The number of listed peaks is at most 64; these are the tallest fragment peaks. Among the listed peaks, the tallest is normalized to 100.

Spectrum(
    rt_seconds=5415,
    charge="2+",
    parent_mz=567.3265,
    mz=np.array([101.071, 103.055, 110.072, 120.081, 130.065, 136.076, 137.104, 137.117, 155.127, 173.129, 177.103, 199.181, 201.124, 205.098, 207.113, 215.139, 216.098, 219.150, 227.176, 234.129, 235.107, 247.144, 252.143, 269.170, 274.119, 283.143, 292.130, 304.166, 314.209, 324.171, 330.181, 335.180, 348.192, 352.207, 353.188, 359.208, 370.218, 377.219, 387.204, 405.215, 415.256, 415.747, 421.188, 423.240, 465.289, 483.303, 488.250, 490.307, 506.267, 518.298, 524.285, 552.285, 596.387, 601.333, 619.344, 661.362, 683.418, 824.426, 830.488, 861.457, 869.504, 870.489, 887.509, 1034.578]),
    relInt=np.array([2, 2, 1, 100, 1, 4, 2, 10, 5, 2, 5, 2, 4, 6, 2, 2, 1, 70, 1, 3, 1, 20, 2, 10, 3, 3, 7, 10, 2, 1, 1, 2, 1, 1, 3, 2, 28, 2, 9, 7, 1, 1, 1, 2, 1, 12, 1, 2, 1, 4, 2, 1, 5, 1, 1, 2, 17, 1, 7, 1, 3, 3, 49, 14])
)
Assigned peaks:
120.081 imm. F
219.150 a2
887.509 y8
370.218 y3
247.144 b2
683.418 y6
1034.578 y9
483.303 y4
137.117 y1-H2O
304.166 b3
269.170 y2
405.215 GFSL internal
830.488 y7
292.130 GFS internal
205.098 FG internal
177.103 FG-CO internal
155.127 y1
596.387 y5
201.124 SL internal
274.119 GFS-H2O internal
870.489 y8-NH3
869.504 y8-H2O
353.188 y3-NH3
252.143 y2-NH3
207.113 FS-CO internal
314.209 SLI internal
173.129 SL-CO internal
215.139 IT internal
199.181 LI-CO internal
465.289 y4-H2O
330.181 FSL-H2O internal
227.176 LI internal
216.098 TN internal
415.747 y7^2
415.256 SLIT internal
352.207 y3-H2O
235.107 FS internal
348.192 FSL internal
ID: VFGFSLITNK(+8) (confidence 99%)
Mass error: +1.1 ppm
Explained intensity: 88%
Cleavages seen: 9 of 9
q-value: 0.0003
From protein: Purine nucleoside phosphorylase (PNP, P00491)
Organism: Homo sapiens
Order not fixed by the main ion series: none

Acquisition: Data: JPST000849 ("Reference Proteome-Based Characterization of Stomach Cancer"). The specimen is from Homo sapiens. Enzyme: trypsin. Fragment spectra were generated by HCD and measured on Q Exactive.